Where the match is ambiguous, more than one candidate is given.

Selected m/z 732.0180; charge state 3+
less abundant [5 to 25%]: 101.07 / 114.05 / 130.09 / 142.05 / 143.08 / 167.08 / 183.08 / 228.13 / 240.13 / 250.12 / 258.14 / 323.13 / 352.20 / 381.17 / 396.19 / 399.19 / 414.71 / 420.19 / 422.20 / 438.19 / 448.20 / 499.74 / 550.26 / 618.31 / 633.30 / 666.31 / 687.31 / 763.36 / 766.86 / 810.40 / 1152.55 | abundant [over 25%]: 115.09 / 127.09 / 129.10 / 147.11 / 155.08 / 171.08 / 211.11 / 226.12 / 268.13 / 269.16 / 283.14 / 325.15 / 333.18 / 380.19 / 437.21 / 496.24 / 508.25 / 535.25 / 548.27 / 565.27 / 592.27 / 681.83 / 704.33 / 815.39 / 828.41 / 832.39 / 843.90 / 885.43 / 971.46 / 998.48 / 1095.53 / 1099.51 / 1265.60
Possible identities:
* GAPGPQGPP(ox)GPP(ox)GPP(ox)GPP(ox)GLDGEK (moderate)
Precursor neutral mass: 2193.032 Da
Ion assignments: 147.11 = y1; 333.18 = y3; 448.20 = y4; 618.31 = y6; 828.41 = y8; 414.71 = y8++; 885.43 = y9; 998.48 = y10; 499.74 = y10++; 1095.53 = y11; 548.27 = y11++; 1152.55 = y12; 1265.60 = y13; 633.30 = y13++; 681.83 = y14++; 766.86 = y16++; 815.39 = y17++; 843.90 = y18++; 226.12 = b3; 283.14 = b4; 380.19 = b5; 508.25 = b6; 565.27 = b7; 832.39 = b10; 1099.51 = b13; 129.10 = y1-H2O; 130.09 = y1-NH3; 258.14 = y2-H2O; 810.40 = y8-H2O; 101.07 = a2; 352.20 = a5; 127.09 = PG-CO internal; 143.08 = P(ox)G-CO internal; 155.08 = PG internal; 171.08 = P(ox)G internal; 211.11 = PP(ox) internal; 268.13 = GPP(ox) internal; 325.15 = GPP(ox)G internal; 381.17 = P(ox)GPP(ox) internal; 396.19 = QGPP(ox) internal; 399.19 = P(ox)GLD internal; 437.21 = PGPQG internal; 438.19 = P(ox)GPP(ox)G internal; 496.24 = PP(ox)GLD internal; 535.25 = PP(ox)GPP(ox)G internal; 550.26 = PQGPP(ox)G internal

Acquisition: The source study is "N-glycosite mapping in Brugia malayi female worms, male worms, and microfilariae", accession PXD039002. This sample is of Brugia malayi origin. Experimental condition: material: whole worms; time: adult male; treatment: PNGase F deglycosylation in 18O water; extract: total tryptic peptides (no enrichment). Digestion enzyme: trypsin. The measurements were made on Q Exactive.